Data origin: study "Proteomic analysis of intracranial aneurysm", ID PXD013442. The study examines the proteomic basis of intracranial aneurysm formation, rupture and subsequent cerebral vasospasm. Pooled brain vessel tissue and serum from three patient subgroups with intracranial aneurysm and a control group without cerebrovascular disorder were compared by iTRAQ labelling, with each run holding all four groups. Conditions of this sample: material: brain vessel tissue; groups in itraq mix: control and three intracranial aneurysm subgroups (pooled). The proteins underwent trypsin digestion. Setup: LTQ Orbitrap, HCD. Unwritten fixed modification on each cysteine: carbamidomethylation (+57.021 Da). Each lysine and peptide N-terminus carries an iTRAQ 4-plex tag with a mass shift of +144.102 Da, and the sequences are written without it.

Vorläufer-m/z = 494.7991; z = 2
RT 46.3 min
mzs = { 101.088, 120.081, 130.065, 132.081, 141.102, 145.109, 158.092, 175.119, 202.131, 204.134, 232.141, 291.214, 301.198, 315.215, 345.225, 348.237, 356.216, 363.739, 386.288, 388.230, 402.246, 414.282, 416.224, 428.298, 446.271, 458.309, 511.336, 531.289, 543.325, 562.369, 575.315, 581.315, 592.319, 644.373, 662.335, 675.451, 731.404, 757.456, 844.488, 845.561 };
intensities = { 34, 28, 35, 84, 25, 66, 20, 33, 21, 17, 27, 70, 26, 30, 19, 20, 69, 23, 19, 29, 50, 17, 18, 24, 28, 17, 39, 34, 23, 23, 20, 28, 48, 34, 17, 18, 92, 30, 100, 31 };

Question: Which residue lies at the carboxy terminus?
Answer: Arginine, R.

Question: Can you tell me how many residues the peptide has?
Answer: Residue count: 8.

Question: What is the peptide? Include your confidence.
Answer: IGVELTGR - confident

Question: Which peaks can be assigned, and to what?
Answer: 175.119 = y_1, 232.141 = y_2, 446.271 = y_4, 575.315 = y_5, 731.404 = y_7, 315.215 = b_2, 414.282 = b_3, 543.325 = b_4, 757.456 = b_6, 158.092 = y_1-NH3, 386.288 = a_3, 145.109 = tag ion

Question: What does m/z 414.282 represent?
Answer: What appears at m/z 414.282 is b_3, namely the first 3 residues (IGV), charge 1+.

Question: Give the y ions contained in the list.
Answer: y1, y2, y4, y5 and y7.

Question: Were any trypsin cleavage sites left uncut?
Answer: No site was missed.